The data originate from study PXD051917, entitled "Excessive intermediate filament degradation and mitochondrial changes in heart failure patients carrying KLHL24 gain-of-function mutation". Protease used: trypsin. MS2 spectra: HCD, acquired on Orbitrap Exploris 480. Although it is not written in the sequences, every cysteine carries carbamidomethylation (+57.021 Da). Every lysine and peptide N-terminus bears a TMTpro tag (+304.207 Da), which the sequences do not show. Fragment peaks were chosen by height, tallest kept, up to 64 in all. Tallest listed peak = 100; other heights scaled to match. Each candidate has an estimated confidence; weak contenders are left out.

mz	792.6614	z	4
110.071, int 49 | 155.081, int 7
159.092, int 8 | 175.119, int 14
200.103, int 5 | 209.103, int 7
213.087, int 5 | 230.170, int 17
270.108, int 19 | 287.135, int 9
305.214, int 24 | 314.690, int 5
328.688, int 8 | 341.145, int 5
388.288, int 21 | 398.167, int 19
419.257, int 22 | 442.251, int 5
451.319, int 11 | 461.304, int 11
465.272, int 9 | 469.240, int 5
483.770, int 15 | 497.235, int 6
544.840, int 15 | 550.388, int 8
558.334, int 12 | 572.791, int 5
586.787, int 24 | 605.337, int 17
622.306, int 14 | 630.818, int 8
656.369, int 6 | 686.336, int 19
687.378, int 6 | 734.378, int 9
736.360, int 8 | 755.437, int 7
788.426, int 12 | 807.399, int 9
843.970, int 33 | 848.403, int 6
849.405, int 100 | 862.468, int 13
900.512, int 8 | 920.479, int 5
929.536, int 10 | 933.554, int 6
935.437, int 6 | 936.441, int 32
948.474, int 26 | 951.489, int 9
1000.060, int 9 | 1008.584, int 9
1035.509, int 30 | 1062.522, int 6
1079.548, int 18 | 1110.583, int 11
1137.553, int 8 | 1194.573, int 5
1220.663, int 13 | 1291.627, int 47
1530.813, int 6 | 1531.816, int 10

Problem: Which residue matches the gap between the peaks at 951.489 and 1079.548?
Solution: The separation is 128.059, consistent with glutamine (Q) at residue mass 128.059.

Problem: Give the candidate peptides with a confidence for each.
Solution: NWEDVPGDQVKPDQYTEALAQR
Chance of being right: 99%

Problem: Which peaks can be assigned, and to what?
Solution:
* 175.119 = y1
* 558.334 = y5
* 687.378 = y6
* 788.426 = y7
* 951.489 = y8
* 1079.548 = y9
* 1194.573 = y10
* 1291.627 = y11
* 862.468 = y12++
* 1110.583 = y17++
* 419.257 = b1
* 605.337 = b2
* 734.378 = b3
* 849.405 = b4
* 948.474 = b5
* 1062.522 = y9-NH3
* 920.479 = a5
* 270.108 = internal-PGD
* 341.145 = internal-PDQ
* 398.167 = internal-PGDQ
* 497.235 = internal-PGDQV
* 929.536 = internal-PGDQVK
* 159.092 = imm(W)
* 305.214 = intact tag
Probably mixed in: MEGGGAEVHAQLPSLEGDLRGPDVK [z=4] - y1 451.319, y2 550.388, b5 736.360, b6 807.399, b7 936.441, b8 1035.509